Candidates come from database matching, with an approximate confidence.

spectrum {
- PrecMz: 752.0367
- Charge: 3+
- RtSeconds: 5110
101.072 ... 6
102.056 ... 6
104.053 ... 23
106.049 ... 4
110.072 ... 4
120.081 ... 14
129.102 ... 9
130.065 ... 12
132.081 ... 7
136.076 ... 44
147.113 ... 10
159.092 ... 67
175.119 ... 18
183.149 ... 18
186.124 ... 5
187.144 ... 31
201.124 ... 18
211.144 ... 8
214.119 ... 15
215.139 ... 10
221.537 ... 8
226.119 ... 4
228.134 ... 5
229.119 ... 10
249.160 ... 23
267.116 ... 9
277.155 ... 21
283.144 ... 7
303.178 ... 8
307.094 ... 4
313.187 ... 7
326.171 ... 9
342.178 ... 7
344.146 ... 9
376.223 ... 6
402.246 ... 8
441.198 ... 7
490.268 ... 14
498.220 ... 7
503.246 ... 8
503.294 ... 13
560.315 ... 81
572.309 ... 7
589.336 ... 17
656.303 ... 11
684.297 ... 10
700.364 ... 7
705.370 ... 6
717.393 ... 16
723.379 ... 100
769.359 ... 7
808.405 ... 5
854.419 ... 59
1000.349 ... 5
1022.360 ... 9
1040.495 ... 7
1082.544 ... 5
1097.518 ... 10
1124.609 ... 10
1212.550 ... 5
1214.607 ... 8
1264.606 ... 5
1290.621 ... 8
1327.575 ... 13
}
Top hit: YIVNVQPIDDGWMYGTVQR (99%)
Modifications: none; Chemical formula: C102H152N26O30S; Calculated monoisotopic mass: 2253.0888 Da; Explained intensity: 78%; Cleavages seen: 16 of 18; Source protein: Nebulette (NEBL, O76041); Residues: 980-998; Neutral mass: 2253.088 Da; Residues whose order the peaks leave open: Y1-I2, P7-I8
Marked peaks:
y6 723.379
y5 560.315
Imm-W 159.092
y7 854.419
Imm-Y 136.076
a2 249.160
Imm-M 104.053
b2 277.155
int. TV 201.124
y1 175.119
int. PI-28 183.149
b5 589.336
b6 717.393
int. VN 214.119
b4 490.268
y4 503.294
y11 1327.575
int. ID 229.119
y9 1097.518
int. PIDDGW 684.297
int. IDD 344.146
int. PID 326.171
y2 303.178
y3 402.246
int. PI 211.144
b11 1214.607
int. VNV 313.187
int. NVQ 342.178
b6-17 700.364
y13^2+ 769.359
int. PIDD 441.198
int. PIDDG 498.220
y8 1040.495
b5-17 572.309
y6-18 705.370
Imm-Q 101.072
b3 376.223
int. VN-28 186.124
int. VQ 228.134
y10 1212.550
int. QP 226.119

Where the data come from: Taxonomy: Homo sapiens. Sample details: material: kidney tissue; method: LC-MS/MS, Q Exactive HF. Tandem mass spectra were obtained by HCD.